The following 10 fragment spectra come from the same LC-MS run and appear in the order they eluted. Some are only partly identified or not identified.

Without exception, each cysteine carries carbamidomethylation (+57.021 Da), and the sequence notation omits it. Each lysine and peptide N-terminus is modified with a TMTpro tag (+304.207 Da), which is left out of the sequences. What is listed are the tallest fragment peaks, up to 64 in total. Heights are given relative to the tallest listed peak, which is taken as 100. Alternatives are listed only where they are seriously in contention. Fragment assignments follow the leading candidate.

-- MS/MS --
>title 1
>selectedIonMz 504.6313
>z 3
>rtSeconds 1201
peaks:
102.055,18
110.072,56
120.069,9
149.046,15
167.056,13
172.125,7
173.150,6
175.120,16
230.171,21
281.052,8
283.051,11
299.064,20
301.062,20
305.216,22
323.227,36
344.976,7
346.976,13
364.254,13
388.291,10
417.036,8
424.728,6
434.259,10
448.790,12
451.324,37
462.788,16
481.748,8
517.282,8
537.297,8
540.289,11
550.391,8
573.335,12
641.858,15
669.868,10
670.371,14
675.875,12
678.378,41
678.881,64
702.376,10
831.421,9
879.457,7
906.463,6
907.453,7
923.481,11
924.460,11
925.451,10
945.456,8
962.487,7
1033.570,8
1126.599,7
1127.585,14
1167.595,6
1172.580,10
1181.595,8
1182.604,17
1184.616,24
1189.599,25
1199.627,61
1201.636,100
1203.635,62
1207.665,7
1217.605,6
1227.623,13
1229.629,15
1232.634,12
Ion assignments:
- imm. E, 102.055
- cleaved tag, 305.216
- b4++, 424.728
- b1, 434.259
- y1, 451.324
- b5++, 481.748
- y2, 550.391
- b2-NH3, 573.335
- b3-NH3, 702.376
- b4-NH3, 831.421
- b5-NH3, 945.456
- b5, 962.487
Rank 1: EREENVK
Probability correct: 0.90

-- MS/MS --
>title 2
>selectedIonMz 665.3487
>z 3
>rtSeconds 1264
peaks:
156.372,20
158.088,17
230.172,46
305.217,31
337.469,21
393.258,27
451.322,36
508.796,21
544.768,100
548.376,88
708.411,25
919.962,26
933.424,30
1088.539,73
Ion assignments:
- cleaved tag, 305.217
- y1, 451.322
- b7++, 544.768
- y2, 548.376
- y3, 708.411
- b7, 1088.539
Rank 1: RNPGDEDPTCPK
Probability correct: 0.90

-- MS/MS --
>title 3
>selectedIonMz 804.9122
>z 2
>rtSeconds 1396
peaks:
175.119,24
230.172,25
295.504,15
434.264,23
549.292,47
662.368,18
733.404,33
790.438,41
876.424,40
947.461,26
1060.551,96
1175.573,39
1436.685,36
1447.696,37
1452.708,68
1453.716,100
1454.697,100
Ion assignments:
- y1, 175.119
- b1, 434.264
- b2, 549.292
- b3, 662.368
- b4, 733.404
- b5, 790.438
- y10, 876.424
- y11, 947.461
- y12, 1060.551
- y13, 1175.573
Rank 1: EDLAGPSAGSSSAR
Probability correct: 0.90

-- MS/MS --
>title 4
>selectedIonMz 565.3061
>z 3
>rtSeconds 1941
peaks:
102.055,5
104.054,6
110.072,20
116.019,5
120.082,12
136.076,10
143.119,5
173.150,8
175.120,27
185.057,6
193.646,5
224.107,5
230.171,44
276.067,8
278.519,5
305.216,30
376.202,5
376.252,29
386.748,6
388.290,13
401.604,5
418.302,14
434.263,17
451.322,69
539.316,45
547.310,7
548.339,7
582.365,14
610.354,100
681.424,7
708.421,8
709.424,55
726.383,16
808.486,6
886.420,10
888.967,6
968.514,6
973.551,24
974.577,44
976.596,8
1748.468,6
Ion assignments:
- imm. Y, 136.076
- int(CD), 276.067
- cleaved tag, 305.216
- b1, 376.252
- y1, 451.322
- b2, 539.316
- a3, 582.365
- b3, 610.354
- a4, 681.424
- b4, 709.424
- y3, 726.383
- b5, 808.486
- y4, 886.420
- b6, 968.514
Rank 1: AYAVVCDCK
Probability correct: 0.99

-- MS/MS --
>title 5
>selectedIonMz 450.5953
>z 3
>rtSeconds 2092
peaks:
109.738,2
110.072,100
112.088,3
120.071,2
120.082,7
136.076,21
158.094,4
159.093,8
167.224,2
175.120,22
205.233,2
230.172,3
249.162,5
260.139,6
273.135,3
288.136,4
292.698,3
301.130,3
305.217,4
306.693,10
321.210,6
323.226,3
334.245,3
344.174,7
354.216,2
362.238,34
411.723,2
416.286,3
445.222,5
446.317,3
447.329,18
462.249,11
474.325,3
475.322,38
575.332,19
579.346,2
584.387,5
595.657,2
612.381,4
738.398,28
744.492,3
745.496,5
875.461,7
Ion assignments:
- imm. H, 110.072
- imm. R-NH3, 112.088
- imm. Y, 136.076
- y1-NH3, 158.094
- imm. W, 159.093
- y1, 175.120
- int(TW-CO), 260.139
- int(HY-CO), 273.135
- int(TW), 288.136
- int(HY), 301.130
- cleaved tag, 305.217
- b3++, 306.693
- a1, 334.245
- y2-NH3, 344.174
- b1, 362.238
- y3-NH3, 445.222
- a2, 447.329
- y3, 462.249
- b2, 475.322
- y4, 575.332
- a3, 584.387
- b3, 612.381
- y5, 738.398
- y6, 875.461
Rank 1: GIHYITWR
Probability correct: 0.99

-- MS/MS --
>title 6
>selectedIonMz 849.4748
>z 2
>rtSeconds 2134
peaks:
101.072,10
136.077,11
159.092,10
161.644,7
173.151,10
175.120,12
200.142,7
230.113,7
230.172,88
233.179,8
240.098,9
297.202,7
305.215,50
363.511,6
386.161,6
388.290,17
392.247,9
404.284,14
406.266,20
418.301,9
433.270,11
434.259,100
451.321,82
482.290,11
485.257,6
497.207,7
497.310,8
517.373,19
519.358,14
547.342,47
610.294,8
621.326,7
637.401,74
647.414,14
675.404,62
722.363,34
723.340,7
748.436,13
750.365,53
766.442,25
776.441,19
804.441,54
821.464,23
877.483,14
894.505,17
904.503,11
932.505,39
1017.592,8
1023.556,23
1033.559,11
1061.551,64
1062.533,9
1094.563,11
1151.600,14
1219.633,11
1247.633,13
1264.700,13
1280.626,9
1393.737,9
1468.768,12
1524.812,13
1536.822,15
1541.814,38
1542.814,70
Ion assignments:
- imm. Q, 101.072
- imm. W, 159.092
- cleaved tag, 305.215
- a1, 406.266
- b1, 434.259
- y1, 451.321
- b2, 547.342
- y2, 637.401
- a3, 647.414
- b3, 675.404
- y3-H2O, 748.436
- y3, 766.442
- b4, 804.441
- y4-NH3, 877.483
- y4, 894.505
- a5, 904.503
- b5, 932.505
- y5, 1023.556
- a6, 1033.559
- b6, 1061.551
- y6, 1151.600
- a7, 1219.633
- b7, 1247.633
- y7, 1264.700
Rank 1: ELQEQEWK
Probability correct: 0.99

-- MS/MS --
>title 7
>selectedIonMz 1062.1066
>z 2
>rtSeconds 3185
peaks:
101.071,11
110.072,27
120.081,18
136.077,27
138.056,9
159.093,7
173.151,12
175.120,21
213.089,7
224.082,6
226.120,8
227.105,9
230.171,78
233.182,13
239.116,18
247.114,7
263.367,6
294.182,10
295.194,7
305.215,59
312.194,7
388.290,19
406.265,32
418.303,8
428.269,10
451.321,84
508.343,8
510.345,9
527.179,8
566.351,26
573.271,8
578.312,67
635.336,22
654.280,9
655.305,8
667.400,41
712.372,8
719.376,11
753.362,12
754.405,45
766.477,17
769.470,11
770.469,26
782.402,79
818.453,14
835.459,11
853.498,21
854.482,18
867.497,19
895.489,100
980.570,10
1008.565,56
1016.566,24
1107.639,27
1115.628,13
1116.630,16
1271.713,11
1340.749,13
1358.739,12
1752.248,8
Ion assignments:
- imm. F, 120.081
- imm. Y, 136.077
- cleaved tag, 305.215
- b1, 406.265
- y1, 451.321
- y2, 566.351
- b3, 578.312
- b4, 635.336
- y3, 667.400
- a5, 754.405
- y4, 766.477
- b5, 782.402
- y5, 853.498
- a6, 867.497
- b6, 895.489
- b7, 1008.565
- y6, 1016.566
- b8, 1107.639
- y7, 1115.628
- y7 isotope, 1116.630
Rank 1: TGDGFLIVYSVTDK
Probability correct: 0.99

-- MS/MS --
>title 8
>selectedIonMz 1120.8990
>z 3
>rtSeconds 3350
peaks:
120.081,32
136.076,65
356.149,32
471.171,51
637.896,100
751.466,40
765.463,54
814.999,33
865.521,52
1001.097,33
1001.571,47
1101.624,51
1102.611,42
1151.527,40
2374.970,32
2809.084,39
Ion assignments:
- imm. F, 120.081
- imm. Y, 136.076
- int(PEED), 471.171
- b6++, 637.896
- b9++, 765.463
- b10++, 814.999
- b11++, 865.521
Rank 1: YGAFVKPSAVTVGDFPEEDYGLDEM[+15.9949]
Probability correct: 0.60

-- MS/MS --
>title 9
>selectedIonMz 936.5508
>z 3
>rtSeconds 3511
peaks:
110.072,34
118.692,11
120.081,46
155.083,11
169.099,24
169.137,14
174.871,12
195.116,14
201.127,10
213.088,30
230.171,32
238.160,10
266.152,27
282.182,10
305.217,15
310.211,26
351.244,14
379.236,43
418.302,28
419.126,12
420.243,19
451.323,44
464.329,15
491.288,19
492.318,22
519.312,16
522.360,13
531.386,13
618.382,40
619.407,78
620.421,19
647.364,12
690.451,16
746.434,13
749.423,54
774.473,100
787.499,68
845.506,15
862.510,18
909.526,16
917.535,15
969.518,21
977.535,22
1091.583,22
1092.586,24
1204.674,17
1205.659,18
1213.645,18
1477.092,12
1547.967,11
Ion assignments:
- int(PPA), 266.152
- int(PAL), 282.182
- cleaved tag, 305.217
- y3++, 310.211
- int(LPPA), 379.236
- b1, 420.243
- y1, 451.323
- int(PPALL), 492.318
- b2, 519.312
- y2, 522.360
- b3, 618.382
- y3, 619.407
- y4, 690.451
- b4, 749.423
- y5, 787.499
- b5, 862.510
- b6, 977.535
- b7, 1091.583
- b7 isotope, 1092.586
- b8, 1204.674
Rank 1: DVVMLDNLPDLPPALLPAPAK
Probability correct: 0.99

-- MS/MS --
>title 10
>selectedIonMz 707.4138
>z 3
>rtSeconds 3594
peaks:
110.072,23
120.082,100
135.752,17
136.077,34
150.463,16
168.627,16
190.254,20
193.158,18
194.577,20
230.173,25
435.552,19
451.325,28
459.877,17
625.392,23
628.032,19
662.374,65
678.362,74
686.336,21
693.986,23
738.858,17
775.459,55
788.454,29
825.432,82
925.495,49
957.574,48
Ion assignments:
- imm. Y, 136.077
- y1, 451.325
- y3, 625.392
- b3, 662.374
- b4, 775.459
- y4, 788.454
- b6-H2O, 957.574
Rank 1: DLEILSIMLYSSK
Probability correct: 0.90

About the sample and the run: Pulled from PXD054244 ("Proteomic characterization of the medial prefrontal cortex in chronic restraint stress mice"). The analysed material came from Mus musculus. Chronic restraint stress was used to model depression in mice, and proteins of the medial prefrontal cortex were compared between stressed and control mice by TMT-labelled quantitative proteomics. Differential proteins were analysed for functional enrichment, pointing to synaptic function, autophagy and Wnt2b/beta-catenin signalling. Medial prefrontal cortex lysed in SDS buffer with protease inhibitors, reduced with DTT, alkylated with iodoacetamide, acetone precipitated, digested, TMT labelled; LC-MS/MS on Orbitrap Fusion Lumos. Experimental condition: material: medial prefrontal cortex. Digestion protease: trypsin. Data were collected on Orbitrap Fusion Lumos.